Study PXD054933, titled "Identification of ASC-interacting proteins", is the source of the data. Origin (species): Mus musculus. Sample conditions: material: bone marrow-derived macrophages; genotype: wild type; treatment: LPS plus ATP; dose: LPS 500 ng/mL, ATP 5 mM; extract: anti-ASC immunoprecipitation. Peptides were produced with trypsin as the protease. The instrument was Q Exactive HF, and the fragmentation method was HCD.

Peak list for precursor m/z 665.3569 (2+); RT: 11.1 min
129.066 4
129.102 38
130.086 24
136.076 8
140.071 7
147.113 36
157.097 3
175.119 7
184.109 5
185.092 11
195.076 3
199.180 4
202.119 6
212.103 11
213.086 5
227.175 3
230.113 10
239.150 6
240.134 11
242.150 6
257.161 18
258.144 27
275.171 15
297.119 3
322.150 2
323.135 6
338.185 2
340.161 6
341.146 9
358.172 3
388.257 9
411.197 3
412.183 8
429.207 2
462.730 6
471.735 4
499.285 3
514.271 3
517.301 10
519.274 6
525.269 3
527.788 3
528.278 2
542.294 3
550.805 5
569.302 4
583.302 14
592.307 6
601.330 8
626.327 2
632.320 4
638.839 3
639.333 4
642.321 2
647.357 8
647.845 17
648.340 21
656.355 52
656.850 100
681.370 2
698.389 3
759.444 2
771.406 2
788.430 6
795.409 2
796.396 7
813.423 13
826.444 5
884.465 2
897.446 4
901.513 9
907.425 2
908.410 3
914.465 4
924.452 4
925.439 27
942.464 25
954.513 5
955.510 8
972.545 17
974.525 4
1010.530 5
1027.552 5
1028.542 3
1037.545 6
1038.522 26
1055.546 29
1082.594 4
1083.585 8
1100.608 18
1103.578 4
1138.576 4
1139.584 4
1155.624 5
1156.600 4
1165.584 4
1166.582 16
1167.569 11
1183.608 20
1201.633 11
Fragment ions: [(656.850, "precursor-NH3^2+"), (656.355, "precursor-H2O^2+"), (129.102, "y(1)-H2O"), (147.113, "y(1)"), (1055.546, "b(9)"), (258.144, "y(2)-NH3"), (925.439, "b(8)-NH3"), (1038.522, "b(9)-NH3"), (942.464, "b(8)"), (130.086, "y(1)-NH3"), (1183.608, "b(10)"), (257.161, "y(2)-H2O"), (1100.608, "y(9)"), (972.545, "y(8)"), (1166.582, "b(10)-NH3"), (275.171, "y(2)"), (583.302, "b(10)-H2O^2+"), (813.423, "b(7)"), (212.103, "b(2)-H2O"), (517.301, "y(4)"), (230.113, "b(2)"), (341.146, "b(3)-NH3"), (901.513, "y(7)"), (388.257, "y(3)"), (601.330, "y(10)^2+"), (412.183, "b(4)-NH3"), (1083.585, "y(9)-NH3"), (955.510, "y(8)-NH3"), (796.396, "b(7)-NH3"), (202.119, "a(2)"), (592.307, "b(10)^2+"), (788.430, "y(6)"), (519.274, "b(9)-H2O^2+"), (462.730, "b(8)-H2O^2+"), (340.161, "b(3)-H2O"), (242.150, "internal-LQ"), (1037.545, "b(9)-H2O"), (213.086, "b(2)-NH3"), (550.805, "y(9)^2+"), (1027.552, "a(9)"), (632.320, "y(5)"), (1165.584, "b(10)-H2O"), (924.452, "b(8)-H2O"), (1082.594, "y(9)-H2O"), (471.735, "b(8)^2+"), (914.465, "a(8)"), (698.389, "b(6)"), (499.285, "y(4)-H2O"), (542.294, "b(5)"), (525.269, "b(5)-NH3"), (358.172, "b(3)"), (411.197, "b(4)-H2O"), (771.406, "y(6)-NH3"), (528.278, "b(9)^2+"), (681.370, "b(6)-NH3"), (795.409, "b(7)-H2O"), (429.207, "b(4)")]
Sequence: QTQALRDELQK, probability 99%
PTMs: none
Formula: C55H96N18O20
Mass error: -4.2 ppm
Intensity explained: 76%
Bonds covered: 10 of 10
Protein: Microtubule-actin cross-linking factor 1, isoforms 1/2/3/4 (Macf1, Q9QXZ0)
Residues: 3838-3848
Precursor neutral mass: 1328.699 Da